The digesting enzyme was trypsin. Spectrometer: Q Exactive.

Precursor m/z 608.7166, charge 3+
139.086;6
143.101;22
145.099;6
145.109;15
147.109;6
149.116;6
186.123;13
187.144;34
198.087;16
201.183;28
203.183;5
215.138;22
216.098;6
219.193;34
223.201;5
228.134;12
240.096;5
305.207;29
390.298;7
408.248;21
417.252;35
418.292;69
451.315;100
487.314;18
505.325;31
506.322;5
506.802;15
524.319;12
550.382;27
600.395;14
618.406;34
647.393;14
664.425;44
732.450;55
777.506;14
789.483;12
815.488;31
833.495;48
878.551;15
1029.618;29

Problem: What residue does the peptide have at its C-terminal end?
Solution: Lysine [K].

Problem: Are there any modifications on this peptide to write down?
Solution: Yes. On the peptide: an iTRAQ 8-plex tag on the N-terminus and an iTRAQ 8-plex tag on K11.

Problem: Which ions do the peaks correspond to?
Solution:
y1: 451.315
y2: 550.382
y3: 664.425
y4: 777.506
y5: 878.551
b1: 418.292
b2: 505.325
b3: 618.406
b4: 732.450
b5: 833.495
y3-NH3: 647.393
b2-H2O: 487.314
b3-H2O: 600.395
b5-H2O: 815.488
b7-H2O: 1029.618
a1: 390.298
int. TL-CO: 187.144
int. NT-H2O: 198.087
int. TL: 215.138
int. NT: 216.098
int. LN: 228.134
intact tag: 305.207

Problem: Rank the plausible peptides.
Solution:
1. (+304.21)-ISLNTLTLNVK(+304.21)	0.99